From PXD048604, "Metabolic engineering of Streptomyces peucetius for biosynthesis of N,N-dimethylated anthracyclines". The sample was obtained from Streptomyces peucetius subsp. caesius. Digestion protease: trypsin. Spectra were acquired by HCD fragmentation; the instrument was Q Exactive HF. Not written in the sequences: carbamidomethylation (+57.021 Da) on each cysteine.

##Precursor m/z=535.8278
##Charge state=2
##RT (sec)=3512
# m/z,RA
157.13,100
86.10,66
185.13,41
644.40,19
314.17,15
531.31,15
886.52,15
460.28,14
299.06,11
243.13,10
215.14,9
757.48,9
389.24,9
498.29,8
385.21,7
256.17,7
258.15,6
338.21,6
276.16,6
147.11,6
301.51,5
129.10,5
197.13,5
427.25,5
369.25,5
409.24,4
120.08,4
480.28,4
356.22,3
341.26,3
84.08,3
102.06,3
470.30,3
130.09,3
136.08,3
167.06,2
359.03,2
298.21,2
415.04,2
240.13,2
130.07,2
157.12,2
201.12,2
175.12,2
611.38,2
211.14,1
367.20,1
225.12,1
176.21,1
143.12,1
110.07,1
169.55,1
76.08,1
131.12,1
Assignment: AIEILAALEK
ID confidence: almost certain, 99%
Mods: none; Chemical formula: C49H87N11O15; Theoretical neutral mass: 1069.6383 Da; Precursor mass error: +2.6 ppm; Intensity explained: 85%; Backbone bonds with an ion: 8 of 9; Organism: Streptomyces peucetius; Residues whose order the peaks leave open: A1-I2
Assigned peaks: 84.08: immonium K-NH3, 86.10: immonium L/I, 102.06: immonium E, 129.10: y1-H2O, 130.09: y1-NH3, 147.11: y1, 157.13: a2, 185.13: b2, 215.14: IE-CO internal, 225.12: IE-H2O internal, 243.13: IE internal, 256.17: LAA internal, 258.15: y2-H2O, 276.16: y2, 298.21: ILA internal, 314.17: b3, 338.21: IEI-H2O internal, 356.22: IEI internal, 369.25: ILAA internal, 385.21: AALE internal, 389.24: y3, 409.24: b4-H2O, 427.25: b4, 460.28: y4, 531.31: y5, 611.38: b6, 644.40: y6, 757.48: y7, 886.52: y8